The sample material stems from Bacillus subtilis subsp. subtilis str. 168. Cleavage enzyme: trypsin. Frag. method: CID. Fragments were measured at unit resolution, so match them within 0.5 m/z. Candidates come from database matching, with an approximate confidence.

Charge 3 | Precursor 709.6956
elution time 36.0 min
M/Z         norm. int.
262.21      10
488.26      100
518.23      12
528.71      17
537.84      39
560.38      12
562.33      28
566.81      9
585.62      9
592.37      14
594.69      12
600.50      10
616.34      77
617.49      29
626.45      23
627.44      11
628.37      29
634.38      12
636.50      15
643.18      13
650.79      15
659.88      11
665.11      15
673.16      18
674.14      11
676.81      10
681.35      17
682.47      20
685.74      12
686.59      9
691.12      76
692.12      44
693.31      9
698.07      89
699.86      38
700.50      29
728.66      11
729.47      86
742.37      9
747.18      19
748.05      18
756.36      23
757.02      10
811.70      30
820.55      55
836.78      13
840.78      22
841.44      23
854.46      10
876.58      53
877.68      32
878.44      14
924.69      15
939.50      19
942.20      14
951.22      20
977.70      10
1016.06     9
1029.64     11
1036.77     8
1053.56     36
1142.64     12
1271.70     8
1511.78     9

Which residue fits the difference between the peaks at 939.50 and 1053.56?
Delta = 114.06; match: asparagine (N) (residue mass 114.04).

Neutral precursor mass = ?
Computed: 2126.065 Da. Method: (m/z − 1.00728) × 3.

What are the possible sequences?
LLKYYEENPTFIQPESR
How sure: 0.99

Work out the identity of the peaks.
262.21 y2, 488.26 y4, 616.34 y5, 729.47 y6, 876.58 y7, 537.84 y9²⁺, 594.69 y10²⁺, 951.22 y15²⁺, 634.38 y15³⁺, 681.35 b5, 939.50 b7, 1053.56 b8, 626.45 b10²⁺, 699.86 b11²⁺, 1511.78 b12, 756.36 b12²⁺, 820.55 b13²⁺, 566.81 b9-H2O²⁺, 691.12 b11-H2O²⁺, 811.70 b13-H2O²⁺, 924.69 b15-H2O²⁺, 518.23 b4 or b8-H2O²⁺, 617.49 y5 13C, 877.68 y7 13C

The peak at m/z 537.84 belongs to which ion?
That peak, m/z 537.84, is y9²⁺: the last 9 residues (PTFIQPESR), charge 2+.

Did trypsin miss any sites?
Yes, 1: after K3.

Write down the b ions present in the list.
b5, b7, b8, b10, b11, b12 and b13.

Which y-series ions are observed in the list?
y2, y4, y5, y6, y7, y9, y10 and y15.